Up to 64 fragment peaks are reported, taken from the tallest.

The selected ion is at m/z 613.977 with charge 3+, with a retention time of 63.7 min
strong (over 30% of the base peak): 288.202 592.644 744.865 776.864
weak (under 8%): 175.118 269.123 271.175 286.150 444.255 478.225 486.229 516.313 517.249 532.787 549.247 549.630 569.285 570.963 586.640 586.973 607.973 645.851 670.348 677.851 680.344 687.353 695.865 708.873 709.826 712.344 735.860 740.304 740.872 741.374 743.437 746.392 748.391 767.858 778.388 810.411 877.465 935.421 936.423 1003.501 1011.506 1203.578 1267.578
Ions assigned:
175.12: y1 +R
288.20: y2 +I
516.31: y4 +LD
743.44: y7 +GAV
677.85: y12^2
570.96: y15^3 +RAE
286.15: b2 +ER
486.23: b4 +AE
549.25: b9^2
776.86: b14^2
271.18: y2-17
569.29: y10-17^2
645.85: y12-64^2
269.12: b2-17
767.86: b14-18^2
592.64: parent-64^3
607.97: parent-18^3
Call: ERAEISM(ox)LEGAVLDIR plus a sodium ion in place of a proton (+21.982 Da), site not determined 40%
Observed mass: 1838.909 Da

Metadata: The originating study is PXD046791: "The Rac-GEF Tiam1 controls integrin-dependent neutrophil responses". The sample was prepared from Mus musculus. Sample conditions: material: neutrophils; treatment: fMLP; bait GST-Rac1-G15A; extract: GST-Rac1-G15A pull-down, high-pH reversed-phase fractions. Proteins were subjected to digestion with trypsin. MS instrument: Orbitrap Fusion Lumos | fragmentation: HCD.